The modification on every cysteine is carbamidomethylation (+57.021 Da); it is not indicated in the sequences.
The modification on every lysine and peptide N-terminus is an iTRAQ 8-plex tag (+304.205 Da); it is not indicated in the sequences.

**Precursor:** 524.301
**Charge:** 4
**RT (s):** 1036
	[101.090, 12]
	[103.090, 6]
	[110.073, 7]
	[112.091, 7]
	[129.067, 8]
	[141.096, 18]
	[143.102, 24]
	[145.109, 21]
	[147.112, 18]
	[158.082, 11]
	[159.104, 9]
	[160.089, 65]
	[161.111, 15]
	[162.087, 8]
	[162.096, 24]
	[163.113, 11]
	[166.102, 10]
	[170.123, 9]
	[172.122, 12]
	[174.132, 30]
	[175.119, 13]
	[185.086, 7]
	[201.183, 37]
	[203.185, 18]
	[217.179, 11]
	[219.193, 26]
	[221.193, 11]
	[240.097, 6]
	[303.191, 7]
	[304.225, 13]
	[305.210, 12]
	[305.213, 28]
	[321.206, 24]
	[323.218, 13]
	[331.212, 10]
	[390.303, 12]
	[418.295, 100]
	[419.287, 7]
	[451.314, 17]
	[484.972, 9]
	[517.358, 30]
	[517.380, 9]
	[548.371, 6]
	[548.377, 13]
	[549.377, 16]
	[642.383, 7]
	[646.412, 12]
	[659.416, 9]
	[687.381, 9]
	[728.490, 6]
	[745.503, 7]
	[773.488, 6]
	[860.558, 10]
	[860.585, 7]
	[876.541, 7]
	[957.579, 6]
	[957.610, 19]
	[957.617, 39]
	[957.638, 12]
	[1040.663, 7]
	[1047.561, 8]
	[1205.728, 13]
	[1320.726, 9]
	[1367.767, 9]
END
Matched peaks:
- 175.119: y1
- 305.213: intact tag
- 331.212: y3
- 390.303: a1
- 418.295: b1
- 517.358: b2
- 646.412: b3
- 745.503: y4-H2O
- 860.558: y5
- 957.617: y6
- 1320.726: y9
Top hit: IVEQDTM[+15.9949]PPKGVR (almost certain)
Elemental formula: C77[13C]14H156N24[15N]2O27S | Intensity explained: 27% | Bonds covered: 8 of 12

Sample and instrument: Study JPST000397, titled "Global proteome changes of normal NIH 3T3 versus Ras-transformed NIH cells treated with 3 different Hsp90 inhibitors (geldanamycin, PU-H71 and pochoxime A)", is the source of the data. The sample was obtained from Mus musculus. Proteolysis: trypsin. Instrument of acquisition: TripleTOF 5600.